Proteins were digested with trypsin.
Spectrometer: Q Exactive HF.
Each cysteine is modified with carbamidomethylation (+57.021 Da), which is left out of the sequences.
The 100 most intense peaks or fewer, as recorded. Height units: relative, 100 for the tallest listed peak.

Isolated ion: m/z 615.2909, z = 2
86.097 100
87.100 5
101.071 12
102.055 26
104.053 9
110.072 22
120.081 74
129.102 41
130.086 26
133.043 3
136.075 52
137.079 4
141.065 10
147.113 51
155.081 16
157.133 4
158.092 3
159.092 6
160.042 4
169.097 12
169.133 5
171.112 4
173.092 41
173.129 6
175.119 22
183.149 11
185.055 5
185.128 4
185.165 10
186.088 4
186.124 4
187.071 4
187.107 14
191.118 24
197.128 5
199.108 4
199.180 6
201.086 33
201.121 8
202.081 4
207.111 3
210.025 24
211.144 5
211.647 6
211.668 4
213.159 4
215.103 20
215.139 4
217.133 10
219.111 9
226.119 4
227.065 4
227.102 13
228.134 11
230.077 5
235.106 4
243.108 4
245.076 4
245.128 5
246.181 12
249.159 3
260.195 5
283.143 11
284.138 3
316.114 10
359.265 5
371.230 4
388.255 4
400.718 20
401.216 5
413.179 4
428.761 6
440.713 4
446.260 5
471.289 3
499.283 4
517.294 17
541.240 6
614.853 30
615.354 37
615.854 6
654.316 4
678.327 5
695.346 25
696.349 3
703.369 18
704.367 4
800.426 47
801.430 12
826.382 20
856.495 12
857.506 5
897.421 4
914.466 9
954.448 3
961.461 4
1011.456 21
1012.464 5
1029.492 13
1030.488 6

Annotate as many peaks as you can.
147.11 is y1 +K; 260.20 is y2 +L; 388.26 is y3 +Q; 517.29 is y4 +E; 703.37 is y5 +W; 800.43 is y6 +P; 400.72 is y6(2+); 914.47 is y7 +N; 1029.49 is y8 +D; 201.09 is b2 +AE; 316.11 is b3 +D; 129.10 is y1-H2O; 130.09 is y1-NH3; 371.23 is y3-NH3; 499.28 is y4-H2O; 173.09 is a2; 413.18 is internal-PWE; 541.24 is internal-PWEQ; 86.10 is immonium L/I; 101.07 is immonium Q; 102.06 is immonium E; 159.09 is immonium W; 87.10 is immonium L/I+i; 401.22 is y6(2+)+i; 704.37 is y5+i; 801.43 is y6+i; 1030.49 is y8+i

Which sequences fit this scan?
AEDNPWEQLK, high

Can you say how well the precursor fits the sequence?
Calc. m/z 615.2935, error -4.2 ppm.

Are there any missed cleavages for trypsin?
Zero.